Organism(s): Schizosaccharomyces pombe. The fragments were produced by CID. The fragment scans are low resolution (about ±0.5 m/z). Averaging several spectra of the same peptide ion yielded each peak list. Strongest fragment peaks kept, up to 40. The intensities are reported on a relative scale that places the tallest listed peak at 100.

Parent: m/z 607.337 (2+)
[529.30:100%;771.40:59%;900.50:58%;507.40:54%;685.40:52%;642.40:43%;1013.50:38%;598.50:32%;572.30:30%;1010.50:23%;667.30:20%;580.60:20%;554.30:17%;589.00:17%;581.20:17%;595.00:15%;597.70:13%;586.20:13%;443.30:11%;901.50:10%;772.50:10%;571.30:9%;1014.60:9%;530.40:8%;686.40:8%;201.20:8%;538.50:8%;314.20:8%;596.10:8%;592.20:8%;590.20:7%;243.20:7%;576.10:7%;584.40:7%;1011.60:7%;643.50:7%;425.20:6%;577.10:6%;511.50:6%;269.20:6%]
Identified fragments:
m/z 529.30: y(5)
m/z 642.40: y(6) +L
m/z 771.40: y(7) +E
m/z 900.50: y(8) +E
m/z 1013.50: y(9) +L
m/z 507.40: y(9)^2+
m/z 201.20: b(2) +SL
m/z 314.20: b(3) +L
m/z 443.30: b(4) +E
m/z 572.30: b(5) +E
m/z 685.40: b(6) +L
m/z 1010.50: b(9) +PDL
m/z 425.20: b(4)-H2O
m/z 554.30: b(5)-H2O
m/z 667.30: b(6)-H2O
m/z 598.50: p-H2O^2+
m/z 530.40: y(5) M+1
m/z 643.50: y(6) M+1
m/z 686.40: b(6) M+1
m/z 772.50: y(7) M+1
m/z 901.50: y(8) M+1
m/z 1011.60: b(9) M+1
m/z 1014.60: y(9) M+1
Peptide call: SLLEELPDLGK (almost certain, 99%)
Modified residues: none | Elemental formula: C54H92N12O19 | Share of listed intensity explained: 78% | From protein: Uncharacterized protein C3G9.05 (SPAC3G9.05, O42869) | Protein's organism: Schizosaccharomyces pombe | Residues the ladder does not order: S1-L2, P7-L9, G10-K11